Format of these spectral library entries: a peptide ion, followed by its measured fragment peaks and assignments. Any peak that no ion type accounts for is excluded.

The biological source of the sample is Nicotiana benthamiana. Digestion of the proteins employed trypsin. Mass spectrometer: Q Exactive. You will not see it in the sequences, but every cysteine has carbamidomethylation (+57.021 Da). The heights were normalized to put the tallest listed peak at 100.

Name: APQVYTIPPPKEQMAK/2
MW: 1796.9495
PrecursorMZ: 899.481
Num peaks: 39
129.10 2 y(1)-18
136.08 1 immonium Y
141.10 3 a(2)
169.10 3 b(2)
200.14 2 y(2)-18
218.15 2 y(2)
226.12 18 int PQ
228.13 2 int QV
279.14 3 b(3)-18
297.15 13 b(3)
325.19 21 int PQV
349.19 1 y(3)
368.23 9 a(4)
396.22 18 b(4)
420.26 4 int PPPK
477.25 2 y(4)
488.25 8 int PQVY
513.28 2 y(9)^2
531.29 7 a(5)
549.30 2 int PPPKE
559.29 6 b(5)
589.30 2 int PQVYT
606.29 2 y(5)
642.32 13 b(6)-18
660.33 7 b(6)
677.36 3 int PPPKEQ
702.38 2 int PQVYTI
745.43 2 a(7)
755.41 11 b(7)-18
773.42 3 b(7)
831.44 7 y(7)
928.49 14 y(8)
1007.53 4 y(9)-18
1025.54 100 y(9)
1138.63 6 y(10)
1239.68 7 y(11)
1402.74 11 y(12)
1501.81 3 y(13)
1502.82 3 y(13) iso1
Confidence in the match: 99%

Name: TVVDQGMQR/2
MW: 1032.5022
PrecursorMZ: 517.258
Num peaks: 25
72.08 18 immonium V
74.06 3 a(1)
84.04 1 immonium Q-17
101.07 7 immonium Q
171.15 2 int VV-28
173.13 100 a(2)
175.12 5 y(1)
187.11 2 int VD-28
199.14 1 int VV
201.12 42 b(2)
215.10 3 int VD
286.15 2 y(2)-17
300.19 3 b(3)
303.18 2 y(2)
310.15 1 y(5)^2
417.20 1 y(7)^2
434.22 2 y(3)
491.24 11 y(4)
602.27 4 y(5)-17
619.30 23 y(5)
717.30 2 y(6)-17
734.32 30 y(6)
815.38 1 y(7)-18
816.37 2 y(7)-17
833.39 54 y(7)
Confidence in the match: 99%